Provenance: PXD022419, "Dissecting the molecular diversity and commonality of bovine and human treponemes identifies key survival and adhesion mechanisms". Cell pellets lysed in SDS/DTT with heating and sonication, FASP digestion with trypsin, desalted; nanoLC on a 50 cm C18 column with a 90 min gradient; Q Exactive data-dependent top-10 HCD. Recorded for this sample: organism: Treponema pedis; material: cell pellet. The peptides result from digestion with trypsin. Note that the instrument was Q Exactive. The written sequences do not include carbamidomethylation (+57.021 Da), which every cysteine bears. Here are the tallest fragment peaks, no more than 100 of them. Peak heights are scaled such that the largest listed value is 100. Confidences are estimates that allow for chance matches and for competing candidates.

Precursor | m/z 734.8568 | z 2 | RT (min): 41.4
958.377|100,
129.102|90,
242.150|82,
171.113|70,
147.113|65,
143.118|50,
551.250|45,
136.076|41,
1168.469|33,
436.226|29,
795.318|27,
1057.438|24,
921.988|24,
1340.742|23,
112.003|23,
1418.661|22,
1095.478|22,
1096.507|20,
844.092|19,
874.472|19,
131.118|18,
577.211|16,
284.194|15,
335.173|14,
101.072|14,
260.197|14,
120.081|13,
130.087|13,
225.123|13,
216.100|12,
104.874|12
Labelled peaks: y1 = 147.113, y3 = 335.173, y4 = 436.226, y5 = 551.250, y7 = 795.318, y8 = 958.377, y9 = 1057.438, b2 = 171.113, b3 = 284.194, y1-H2O = 129.102, y1-NH3 = 130.087, y10-NH3 = 1168.469, a2 = 143.118, int. IQ = 242.150, imm. Q = 101.072, imm. Y = 136.076
Putative peptide: AVIQVYEDDTGMK (99%)
Mods: none; Chemical formula: C63H101N15O23S; Calculated monoisotopic mass: 1467.6915 Da; Precursor mass error: +5.1 ppm; Matched intensity: 73%; Backbone bonds with an ion: 9 of 12; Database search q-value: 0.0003; Protein match: V-type ATP synthase alpha chain (atpA, S5ZNT4); Protein positions: 53-65